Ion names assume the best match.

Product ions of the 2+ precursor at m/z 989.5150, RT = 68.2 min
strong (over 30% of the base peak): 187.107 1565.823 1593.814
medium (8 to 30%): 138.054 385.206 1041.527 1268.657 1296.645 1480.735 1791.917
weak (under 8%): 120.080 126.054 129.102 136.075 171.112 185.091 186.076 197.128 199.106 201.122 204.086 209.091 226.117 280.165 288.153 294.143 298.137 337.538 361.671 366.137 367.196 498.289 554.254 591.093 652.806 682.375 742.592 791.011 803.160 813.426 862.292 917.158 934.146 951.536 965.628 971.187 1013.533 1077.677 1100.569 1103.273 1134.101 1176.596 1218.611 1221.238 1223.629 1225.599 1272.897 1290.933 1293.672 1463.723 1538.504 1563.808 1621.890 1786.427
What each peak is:
ion	m/z
y2 +PA	187.107
y3 +T	288.153
y4 +P	385.206
y5 +I	498.289
y7 +PS	682.375
y13	1293.672
b9	1041.527
b11 +PS	1225.599
b12 +A	1296.645
b14 +PS	1480.735
b15 +I	1593.814
b17 +PT	1791.917
y4-H2O	367.196
b5-H2O	554.254
a2	201.122
a9	1013.533
a12	1268.657
a15	1565.823
PT-CO internal	171.112
PS internal	185.091
PT internal	199.106
Possible sequences: {"DLQQSIAREPSAPSIPTPA": 0.90}
Mods: none; Calculated monoisotopic mass: 1977.0167 Da; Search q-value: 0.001; From protein: Programmed cell death 6-interacting protein (PDCD6IP, Q8WUM4); Residues: 708-726; Observed mass: 1977.015 Da; Residues whose order the peaks leave open: D1-I6, A7-E9, P10-S11, P13-S14, P18-A19

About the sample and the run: Species: Homo sapiens. Sample details: material: tumor tissue; clinical group: clear cell renal cell carcinoma; extract: HLA class II peptides (Tü39 and L243 immunoprecipitation). The spectra come from peptides that were not subjected to protease digestion. The measurements used LTQ Orbitrap as the mass spectrometer and HCD for fragmentation.